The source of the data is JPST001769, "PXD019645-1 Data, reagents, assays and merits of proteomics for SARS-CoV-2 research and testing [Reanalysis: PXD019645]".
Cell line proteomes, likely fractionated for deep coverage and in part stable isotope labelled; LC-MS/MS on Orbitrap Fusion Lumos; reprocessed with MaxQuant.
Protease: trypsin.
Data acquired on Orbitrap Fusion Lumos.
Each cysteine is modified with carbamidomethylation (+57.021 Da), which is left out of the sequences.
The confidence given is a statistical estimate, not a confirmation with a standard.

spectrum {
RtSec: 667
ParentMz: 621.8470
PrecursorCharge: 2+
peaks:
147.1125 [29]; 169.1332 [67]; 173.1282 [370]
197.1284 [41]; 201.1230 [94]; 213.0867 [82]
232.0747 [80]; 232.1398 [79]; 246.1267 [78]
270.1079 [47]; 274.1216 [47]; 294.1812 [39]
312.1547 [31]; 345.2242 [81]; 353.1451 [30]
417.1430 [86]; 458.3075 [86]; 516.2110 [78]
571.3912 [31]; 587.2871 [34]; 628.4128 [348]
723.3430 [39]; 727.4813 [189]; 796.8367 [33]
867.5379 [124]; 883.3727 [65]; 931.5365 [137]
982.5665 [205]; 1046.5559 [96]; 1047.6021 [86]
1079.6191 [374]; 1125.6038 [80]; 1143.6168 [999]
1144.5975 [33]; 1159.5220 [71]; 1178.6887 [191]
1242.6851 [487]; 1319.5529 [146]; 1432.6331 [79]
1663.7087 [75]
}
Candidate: VPDGM[+15.9949]VGLIIGR
Match confidence: firm, 99%
Modified residues: oxidation on M5 | Chemical formula: C54H95N15O16S | Theoretical neutral mass: 1241.6802 Da | Precursor error: -0.6 ppm | Bond coverage: 9 of 11 | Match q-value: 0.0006 | Observed mass: 1241.679 Da
Annotation: 232.14 y2 +GR | 345.22 y3 +I | 458.31 y4 +I | 571.39 y5 +L | 628.41 y6 +G | 727.48 y7 +V | 931.54 y9 +GM[+15.9949] | 1046.56 y10 +D | 1143.62 y11 +P | 197.13 b2 +VP | 312.15 b3 +D | 516.21 b5 +GM[+15.9949] | 867.54 y9-64 | 982.57 y10-64 | 1079.62 y11-64 | 1125.60 y11-18 | 169.13 a2 | 1242.69 prec | 213.09 int(PD) | 270.11 int(PDG) | 417.14 int(PDGM[+15.9949])
Another precursor seems to contribute: SLACLCLYCHEYFK [z=3] - 147.11 y1 | 201.12 b2 | 294.18 y2 | 723.34 y5 | 883.37 y6 | 1159.52 y8 | 1319.55 y9 | 1432.63 y10 | 1663.71 y12